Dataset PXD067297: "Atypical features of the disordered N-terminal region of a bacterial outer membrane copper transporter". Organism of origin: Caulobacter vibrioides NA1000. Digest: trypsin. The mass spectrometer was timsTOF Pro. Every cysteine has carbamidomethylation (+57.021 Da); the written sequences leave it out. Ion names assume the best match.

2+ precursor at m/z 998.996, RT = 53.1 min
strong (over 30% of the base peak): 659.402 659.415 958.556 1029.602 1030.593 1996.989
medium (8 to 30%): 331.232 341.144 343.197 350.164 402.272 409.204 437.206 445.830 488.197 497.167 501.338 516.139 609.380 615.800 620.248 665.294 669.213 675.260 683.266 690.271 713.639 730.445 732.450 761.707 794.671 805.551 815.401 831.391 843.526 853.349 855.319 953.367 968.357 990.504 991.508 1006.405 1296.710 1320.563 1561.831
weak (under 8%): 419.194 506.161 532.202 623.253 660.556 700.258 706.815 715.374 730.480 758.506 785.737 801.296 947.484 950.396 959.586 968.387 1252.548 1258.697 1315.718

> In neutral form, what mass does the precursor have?
1995.977 Da, calculated as (m/z − 1.00728) × 2.

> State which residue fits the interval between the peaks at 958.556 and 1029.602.
Measured gap 71.046 versus residue mass 71.037: a match to alanine (A).

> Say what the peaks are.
{"331.232": "y3 +LAK", "402.272": "y4 +A", "501.338": "y5 +V", "659.402": "y7 +GT", "730.445": "y8 +A", "843.526": "y9 +L", "958.556": "y10 +D", "1029.602": "y11 +A", "715.374": "y15++", "350.164": "b3 +SVY", "437.206": "b4 +S", "683.266": "b6 +MD", "855.319": "b8 +GD", "968.387": "b9 +I", "1296.710": "y14-H2O", "815.401": "y17-H2O++", "419.194": "b4-H2O", "950.396": "b9-H2O", "1320.563": "b13-H2O", "409.204": "a4", "990.504": "p-NH3++", "1996.989": "p", "343.197": "internal LAGT", "497.167": "internal YSMD"}

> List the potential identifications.
SVYSMDGDIADLAGTVALAK (0.99)